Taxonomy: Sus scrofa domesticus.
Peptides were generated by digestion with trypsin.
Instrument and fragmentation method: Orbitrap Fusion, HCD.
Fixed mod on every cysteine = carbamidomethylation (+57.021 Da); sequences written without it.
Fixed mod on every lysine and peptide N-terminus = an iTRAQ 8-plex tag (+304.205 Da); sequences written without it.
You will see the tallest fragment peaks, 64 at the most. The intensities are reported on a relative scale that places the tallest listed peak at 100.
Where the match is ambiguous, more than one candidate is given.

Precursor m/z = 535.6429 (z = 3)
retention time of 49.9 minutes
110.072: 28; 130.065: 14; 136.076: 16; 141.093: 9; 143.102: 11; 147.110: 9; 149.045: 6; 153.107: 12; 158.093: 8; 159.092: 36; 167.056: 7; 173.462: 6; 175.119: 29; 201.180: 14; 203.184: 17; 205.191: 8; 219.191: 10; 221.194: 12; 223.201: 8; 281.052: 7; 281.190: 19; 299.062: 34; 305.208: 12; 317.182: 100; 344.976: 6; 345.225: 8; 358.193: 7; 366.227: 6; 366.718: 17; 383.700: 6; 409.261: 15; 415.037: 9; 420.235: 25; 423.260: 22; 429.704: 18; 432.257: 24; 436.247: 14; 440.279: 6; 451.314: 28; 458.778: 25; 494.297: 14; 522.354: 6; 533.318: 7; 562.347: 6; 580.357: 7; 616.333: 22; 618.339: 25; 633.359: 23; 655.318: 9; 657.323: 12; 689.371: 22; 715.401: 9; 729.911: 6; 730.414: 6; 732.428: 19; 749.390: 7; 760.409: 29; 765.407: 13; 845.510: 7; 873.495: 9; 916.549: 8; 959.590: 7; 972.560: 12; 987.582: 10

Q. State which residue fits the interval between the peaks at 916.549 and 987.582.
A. The interval measures 71.033 and matches alanine (A), residue mass 71.037.

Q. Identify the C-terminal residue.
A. R = arginine.

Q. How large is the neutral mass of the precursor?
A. Mass (neutral) 1603.907 Da, computed as (m/z − 1.00728) × 3.

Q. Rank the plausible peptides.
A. RGDVLAAWSGIR
Estimated probability: 99%
Alternatives: none in contention

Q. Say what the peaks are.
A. y1-NH3 158.09, immonium W 159.09, y1 175.12, b3++ 317.18, y3 345.23, b4++ 366.72, b5++ 423.26, y4 432.26, b6++ 458.78, b7++ 494.30, b3-NH3 616.33, y5 618.34, b3 633.36, y6 689.37, b4-NH3 715.40, b4 732.43, y7 760.41, b5 845.51, y8 873.50, b6 916.55, a7 959.59, y9 972.56, b7 987.58

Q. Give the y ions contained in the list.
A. y1, y3, y4, y5, y6, y7, y8 and y9.

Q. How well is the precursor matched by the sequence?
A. Expected m/z 535.6440; deviation -2.0 ppm.